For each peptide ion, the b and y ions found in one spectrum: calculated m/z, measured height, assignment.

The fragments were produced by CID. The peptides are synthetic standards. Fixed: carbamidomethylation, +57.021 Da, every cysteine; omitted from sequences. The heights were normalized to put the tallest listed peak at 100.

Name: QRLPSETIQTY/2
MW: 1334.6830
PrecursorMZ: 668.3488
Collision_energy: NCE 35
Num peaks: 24
283.129 51 y2
285.167 10 b2
356.193 1 b6^2+
398.251 18 b3
406.717 4 b7^2+
411.187 27 y3
463.259 11 b8^2+
495.304 4 b4
524.271 6 y4
527.288 28 b9^2+
577.812 100 b10^2+
582.336 7 b5
604.320 3 y10^2+
625.319 12 y5
711.378 24 b6
754.362 2 y6
812.426 20 b7
841.394 2 y7
925.510 91 b8
938.447 21 y8
1051.531 11 y9
1053.569 88 b9
1154.616 3 b10
1207.632 1 y10

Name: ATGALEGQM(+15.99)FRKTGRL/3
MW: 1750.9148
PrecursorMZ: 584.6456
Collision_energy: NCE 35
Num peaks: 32
173.092 1 b2
173.116 1 y3^2+
230.114 2 b3
288.203 1 y2
301.151 5 b4
345.224 1 y3
365.738 1 y6^2+
414.235 4 b5
439.272 2 y7^2+
446.272 1 y4
512.790 4 y8^2+
543.277 5 b6
574.367 4 y5
576.819 3 y9^2+
589.785 1 b11^2+
600.299 1 b7
605.330 34 y10^2+
653.832 1 b12^2+
669.851 81 y11^2+
704.356 1 b13^2+
726.393 70 y12^2+
728.357 1 b8
730.468 2 y6
761.912 12 y13^2+
790.422 100 y14^2+
810.917 1 b15^2+
840.946 3 y15^2+
875.393 1 b9
877.537 1 y7
1022.461 1 b10
1024.572 1 y8
1178.562 1 b11

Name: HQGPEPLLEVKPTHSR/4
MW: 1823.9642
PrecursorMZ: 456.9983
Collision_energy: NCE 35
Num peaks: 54
133.566 1 b2^2+
133.741 1 y3^3+
162.077 1 b3^2+
167.424 1 y4^3+
175.119 2 y1
199.775 2 y5^3+
200.109 2 y3^2+
210.603 6 b4^2+
242.473 1 y6^3+
262.151 2 y2
266.125 4 b2
275.124 8 b5^2+
275.496 8 y7^3+
299.159 2 y5^2+
318.510 1 y8^3+
323.146 22 b3
323.651 22 b6^2+
356.205 18 y9^3+
363.206 3 y6^2+
380.193 9 b7^2+
393.900 3 y10^3+
399.210 4 y3
410.228 2 b11^3+
412.741 21 y7^2+
420.199 5 b4
426.251 100 y11^3+
436.735 11 b8^2+
442.579 15 b12^3+
469.265 4 y12^3+
476.261 2 b13^3+
477.262 26 y8^2+
500.258 1 y4
501.256 9 b9^2+
501.616 9 y13^3+
520.623 13 y14^3+
521.947 5 b14^3+
533.804 90 y9^2+
549.242 43 b5
563.309 10 y15^3+
590.346 20 y10^2+
597.310 8 y5
638.872 58 y11^2+
646.294 3 b6
663.364 1 b12^2+
703.394 2 y12^2+
725.405 1 y6
759.378 11 b7
780.431 1 y14^2+
782.418 2 b14^2+
824.474 1 y7
844.460 1 y15^2+
872.462 1 b8
953.516 1 y8
1001.505 1 b9

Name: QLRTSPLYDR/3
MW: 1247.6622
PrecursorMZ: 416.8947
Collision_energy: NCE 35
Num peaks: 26
175.119 11 y1
199.629 1 b3^2+
227.108 9 y3^2+
242.150 1 b2
250.153 1 b4^2+
290.146 10 y2
293.669 6 b5^2+
332.177 81 y5^2+
342.195 13 b6^2+
375.693 4 y6^2+
398.251 2 b3
398.737 30 b7^2+
426.217 1 y7^2+
453.209 100 y3
480.269 3 b8^2+
499.299 1 b4
504.267 10 y8^2+
537.783 3 b9^2+
560.809 6 y9^2+
566.293 16 y4
586.331 18 b5
663.346 15 y5
683.383 1 b6
750.378 1 y6
796.468 2 b7
851.426 1 y7

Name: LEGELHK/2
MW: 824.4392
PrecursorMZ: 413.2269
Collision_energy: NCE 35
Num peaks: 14
147.113 4 y1
243.134 34 b2
284.172 7 y2
292.164 2 y5^2+
300.155 3 b3
340.174 1 b6^2+
356.685 6 y6^2+
397.256 6 y3
429.198 2 b4
526.298 2 y4
542.282 2 b5
583.320 100 y5
679.341 10 b6
712.362 15 y6

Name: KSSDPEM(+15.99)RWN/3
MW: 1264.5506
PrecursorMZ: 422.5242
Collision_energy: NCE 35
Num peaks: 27
133.061 12 y1
152.087 1 b3^2+
216.134 2 b2
238.124 1 y3^2+
258.127 13 b5^2+
303.166 5 b3
311.642 28 y4^2+
319.140 10 y2
322.648 48 b6^2+
376.163 11 y5^2+
396.166 94 b7^2+
418.193 1 b4
424.690 1 y6^2+
474.216 40 b8^2+
475.241 31 y3
482.203 18 y7^2+
515.246 23 b5
525.719 40 y8^2+
567.256 100 b9^2+
569.235 45 y9^2+
622.277 61 y4
644.289 14 b6
751.319 2 y5
791.324 1 b7
848.372 1 y6
963.399 1 y7
1050.431 1 y8

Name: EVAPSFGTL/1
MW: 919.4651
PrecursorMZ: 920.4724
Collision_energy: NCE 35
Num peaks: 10
300.155 1 b3
397.208 1 b4
437.239 2 y4
484.240 1 b5
524.271 1 y5
621.324 100 y6
631.309 6 b6
688.330 5 b7
692.361 30 y7
789.378 20 b8

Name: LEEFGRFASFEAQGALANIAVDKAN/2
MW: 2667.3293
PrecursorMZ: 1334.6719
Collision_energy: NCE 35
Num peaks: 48
372.177 1 b3
447.220 15 y4
519.245 2 b4
546.288 12 y5
576.266 1 b5
578.820 1 y12^2+
617.325 24 y6
678.367 2 y14^2+
730.409 10 y7
732.367 23 b6
785.370 5 b14^2+
816.423 1 y16^2+
820.889 4 b15^2+
844.452 19 y8
859.939 2 y17^2+
877.431 4 b16^2+
879.436 20 b7
895.458 2 y18^2+
915.489 26 y9
950.473 54 b8
969.971 6 b18^2+
1028.573 24 y10
1037.505 32 b9
1047.042 6 y20^2+
1062.031 6 b20^2+
1099.611 8 y11
1111.566 12 b21^2+
1149.087 18 y22^2+
1156.632 47 y12
1169.079 8 b22^2+
1184.573 50 b10
1233.127 5 b23^2+
1278.130 29 y24^2+
1284.691 7 y13
1313.616 40 b11
1355.728 36 y14
1384.653 58 b12
1484.770 25 y15
1512.712 100 b13
1569.733 27 b14
1631.839 11 y16
1640.770 71 b15
1718.871 17 y17
1753.854 79 b16
1789.908 7 y18
1824.891 74 b17
1936.976 5 y19
1938.934 41 b18

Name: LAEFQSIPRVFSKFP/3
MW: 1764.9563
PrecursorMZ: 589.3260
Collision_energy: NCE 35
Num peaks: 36
185.128 10 b2
196.121 1 y3^2+
263.139 6 y2
313.171 1 y5^2+
314.171 6 b3
391.234 1 y3
440.756 7 y7^2+
461.239 6 b4
478.266 3 y4
489.282 44 y8^2+
521.788 6 b9^2+
545.824 22 y9^2+
571.322 20 b10^2+
589.298 1 b5
589.340 1 y10^2+
625.334 2 y5
644.856 8 b11^2+
653.369 30 y11^2+
676.330 4 b6
688.372 1 b12^2+
726.904 37 y12^2+
752.420 7 b13^2+
789.414 6 b7
791.425 100 y13^2+
825.954 32 b14^2+
826.943 45 y14^2+
880.504 1 y7
886.467 1 b8
977.557 3 y8
1042.568 1 b9
1090.641 1 y9
1141.636 1 b10
1177.673 1 y10
1288.705 1 b11
1375.737 1 b12
1503.832 1 b13

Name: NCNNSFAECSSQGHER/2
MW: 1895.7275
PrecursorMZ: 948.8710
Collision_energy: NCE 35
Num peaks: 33
275.081 3 b2
304.162 7 y2
389.124 3 b3
441.220 13 y3
498.242 29 y4
503.167 9 b4
545.223 1 y9^2+
590.199 8 b5
626.300 13 y5
654.275 3 y11^2+
713.333 40 y6
737.267 13 b6
754.813 6 y13^2+
797.294 3 b14^2+
800.365 54 y7
808.304 4 b7
811.834 36 y14^2+
891.850 28 y15^2+
937.347 10 b8
960.395 83 y8
1089.438 78 y9
1097.378 7 b9
1160.475 100 y10
1184.410 2 b10
1271.442 2 b11
1307.543 48 y11
1394.575 32 y12
1399.500 8 b12
1456.522 1 b13
1508.618 15 y13
1593.581 12 b14
1622.661 14 y14
1722.623 17 b15

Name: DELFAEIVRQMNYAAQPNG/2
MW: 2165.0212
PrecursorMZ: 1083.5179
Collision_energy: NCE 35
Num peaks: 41
358.161 1 b3
415.194 1 y4
486.231 1 y5
505.229 1 b4
537.285 2 b9^2+
557.268 3 y6
576.266 1 b5
601.314 1 b10^2+
625.291 1 y11^2+
705.309 2 b6
720.331 2 y7
723.856 3 b12^2+
731.367 1 y13^2+
805.388 21 b13^2+
818.393 6 b7
831.407 3 y15^2+
834.374 2 y8
840.906 15 b14^2+
876.425 21 b15^2+
917.461 8 b8
940.454 26 b16^2+
961.483 3 y17^2+
965.415 2 y9
988.980 6 b17^2+
1026.004 7 y18^2+
1046.002 14 b18^2+
1073.563 8 b9
1093.473 1 y10
1201.621 6 b10
1249.574 1 y11
1332.662 28 b11
1348.643 1 y12
1446.705 16 b12
1461.727 1 y13
1590.769 1 y14
1609.768 44 b13
1661.806 1 y15
1680.805 16 b14
1751.842 34 b15
1879.901 100 b16
1921.959 1 y17

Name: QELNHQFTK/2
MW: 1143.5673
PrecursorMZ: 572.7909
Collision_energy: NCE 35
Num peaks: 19
248.160 20 y2
258.108 21 b2
262.147 3 y4^2+
371.193 26 b3
375.680 1 b6^2+
395.229 44 y3
444.240 51 y7^2+
485.235 9 b4
499.738 27 b8^2+
508.762 27 y8^2+
523.287 69 y4
622.294 16 b5
660.346 71 y5
750.353 18 b6
774.389 62 y6
887.473 100 y7
897.421 18 b7
998.469 38 b8
1016.516 13 y8